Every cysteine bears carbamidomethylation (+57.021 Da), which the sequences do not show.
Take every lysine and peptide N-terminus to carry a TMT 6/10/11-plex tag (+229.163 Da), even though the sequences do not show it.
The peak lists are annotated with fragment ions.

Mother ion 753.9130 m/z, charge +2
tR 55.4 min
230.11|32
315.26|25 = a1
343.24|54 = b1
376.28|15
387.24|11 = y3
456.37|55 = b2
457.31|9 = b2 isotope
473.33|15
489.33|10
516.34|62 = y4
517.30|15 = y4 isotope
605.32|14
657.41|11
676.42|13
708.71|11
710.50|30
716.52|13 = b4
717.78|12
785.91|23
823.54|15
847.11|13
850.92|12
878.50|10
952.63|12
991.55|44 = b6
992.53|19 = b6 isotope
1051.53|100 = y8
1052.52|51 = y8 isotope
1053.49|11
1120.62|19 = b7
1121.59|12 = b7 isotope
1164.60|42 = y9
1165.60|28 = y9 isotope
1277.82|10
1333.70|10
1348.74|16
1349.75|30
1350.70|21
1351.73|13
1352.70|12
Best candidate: ILPYCDEIVR
Probability: 99%
Modifications: only the fixed ones
Molecular formula: C65[13C]4H112N15[15N]O19S
Intensity explained: 60%
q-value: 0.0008
Measured neutral mass: 1505.811 Da
Order not shown by the fragments: P3-Y4, C5-D6, I8-R10

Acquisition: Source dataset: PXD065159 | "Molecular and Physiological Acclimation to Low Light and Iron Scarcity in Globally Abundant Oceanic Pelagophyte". The sample was prepared from Pelagomonas calceolata. Sample details: strain: CCMP1756; material: cells; medium: Aquil synthetic seawater; mixed conditions: iron replete, deplete and resupply at high and low light, day and night, plus pooled reference; fraction: 9. Digestion: trypsin. For these measurements the instrument was LTQ Orbitrap Velos and fragmentation was done by CID. Expect fragment mass errors of up to 0.5 m/z.